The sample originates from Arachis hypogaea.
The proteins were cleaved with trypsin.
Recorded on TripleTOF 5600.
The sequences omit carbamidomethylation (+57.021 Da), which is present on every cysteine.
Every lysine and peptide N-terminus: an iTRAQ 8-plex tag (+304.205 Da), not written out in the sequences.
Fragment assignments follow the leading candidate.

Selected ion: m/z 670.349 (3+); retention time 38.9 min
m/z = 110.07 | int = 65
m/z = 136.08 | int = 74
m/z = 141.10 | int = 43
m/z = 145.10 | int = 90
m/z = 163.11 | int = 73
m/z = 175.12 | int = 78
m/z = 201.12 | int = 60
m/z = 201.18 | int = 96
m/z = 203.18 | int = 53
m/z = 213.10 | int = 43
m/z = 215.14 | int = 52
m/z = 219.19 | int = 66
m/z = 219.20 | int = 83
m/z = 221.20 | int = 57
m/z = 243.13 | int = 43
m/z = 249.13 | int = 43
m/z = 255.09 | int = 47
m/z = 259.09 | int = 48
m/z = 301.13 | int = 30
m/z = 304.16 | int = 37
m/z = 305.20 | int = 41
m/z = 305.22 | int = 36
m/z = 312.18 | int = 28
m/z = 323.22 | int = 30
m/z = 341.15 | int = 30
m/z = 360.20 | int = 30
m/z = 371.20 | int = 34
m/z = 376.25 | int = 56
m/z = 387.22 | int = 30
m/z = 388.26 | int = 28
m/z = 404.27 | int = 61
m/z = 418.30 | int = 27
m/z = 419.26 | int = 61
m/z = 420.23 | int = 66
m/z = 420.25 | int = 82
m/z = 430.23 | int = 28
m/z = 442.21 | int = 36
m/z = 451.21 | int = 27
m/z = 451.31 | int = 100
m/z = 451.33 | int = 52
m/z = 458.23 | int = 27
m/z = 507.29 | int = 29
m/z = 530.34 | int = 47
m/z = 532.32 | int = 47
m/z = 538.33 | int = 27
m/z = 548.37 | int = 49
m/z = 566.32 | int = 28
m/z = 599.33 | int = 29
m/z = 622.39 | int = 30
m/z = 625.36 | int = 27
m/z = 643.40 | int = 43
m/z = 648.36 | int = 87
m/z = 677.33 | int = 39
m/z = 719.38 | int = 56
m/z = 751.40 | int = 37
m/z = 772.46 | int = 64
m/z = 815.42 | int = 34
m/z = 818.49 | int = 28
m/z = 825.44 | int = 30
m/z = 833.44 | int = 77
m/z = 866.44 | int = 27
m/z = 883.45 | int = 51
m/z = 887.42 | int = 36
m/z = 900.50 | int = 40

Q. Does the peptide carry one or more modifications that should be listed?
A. Yes: deamidation on N3.

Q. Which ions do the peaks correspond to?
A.
175.12	y1 +R
304.16	y2 +E
530.34	y4 +LI
772.46	y6 +EL
420.23	b1 +D
648.36	b3 +IN[Deamidated]
719.38	b4 +A
833.44	b5 +N
815.42	b5-H2O

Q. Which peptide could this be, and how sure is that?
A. DIN[Deamidated]ANFEQELLIER
P(correct): 95%

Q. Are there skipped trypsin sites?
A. Missed sites: 0.

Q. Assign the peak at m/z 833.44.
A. Ion b5 is the peak at m/z 833.44: the first 5 residues (DINAN), charge 1+.

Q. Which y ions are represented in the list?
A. y1, y2, y4 and y6.